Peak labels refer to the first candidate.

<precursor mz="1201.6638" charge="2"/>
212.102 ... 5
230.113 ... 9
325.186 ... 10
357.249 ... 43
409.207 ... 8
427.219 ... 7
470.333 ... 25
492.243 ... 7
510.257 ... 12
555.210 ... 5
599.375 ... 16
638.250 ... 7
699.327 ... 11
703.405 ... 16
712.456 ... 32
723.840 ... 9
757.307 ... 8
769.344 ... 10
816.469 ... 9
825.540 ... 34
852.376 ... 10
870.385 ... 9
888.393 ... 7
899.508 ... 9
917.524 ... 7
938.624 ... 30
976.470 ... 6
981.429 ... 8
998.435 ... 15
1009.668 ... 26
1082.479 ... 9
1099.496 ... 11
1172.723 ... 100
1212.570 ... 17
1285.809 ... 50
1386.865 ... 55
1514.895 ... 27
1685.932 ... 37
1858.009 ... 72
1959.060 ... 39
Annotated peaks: 357.249 y3 | 470.333 y4 | 599.375 y5 | 712.456 y6 | 825.540 y7 | 938.624 y8 | 1009.668 y9 | 1172.723 y10 | 1285.809 y11 | 1386.865 y12 | 1514.895 y13 | 1858.009 y17 | 1959.060 y18 | 230.113 b2 | 888.393 b9 | 212.102 b2-H2O | 325.186 b3-H2O | 427.219 b4-NH3 | 699.327 b7-H2O | 870.385 b9-H2O | 998.435 b10-H2O | 1099.496 b11-H2O | 1212.570 b12-H2O
Putative IDs:
#1 QTLTTGDGNQTIYALLLELPLK: confident, 99%
Chemical formula: C108H180N26O35 | Theoretical neutral mass: 2401.3104 Da | Mass error: +1.1 ppm | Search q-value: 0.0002 | From protein: Alpha-glucan water dikinase-like N-terminal Ig-like domain-containing protein (PPAR00522_LOCUS14156, A0A7S0V7M8) | Residues: 231-252

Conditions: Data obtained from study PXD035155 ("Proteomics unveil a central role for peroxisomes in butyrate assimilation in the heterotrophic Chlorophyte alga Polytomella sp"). The biological material was derived from Polytomella sp. SAG 198.80. Experimental condition: strain: SAG 198.80; material: cells; medium: HBP medium with butyrate (1 gC/L); time: exponential growth phase. Enzyme used for proteolysis: trypsin. Note that the instrument was Q Exactive HF.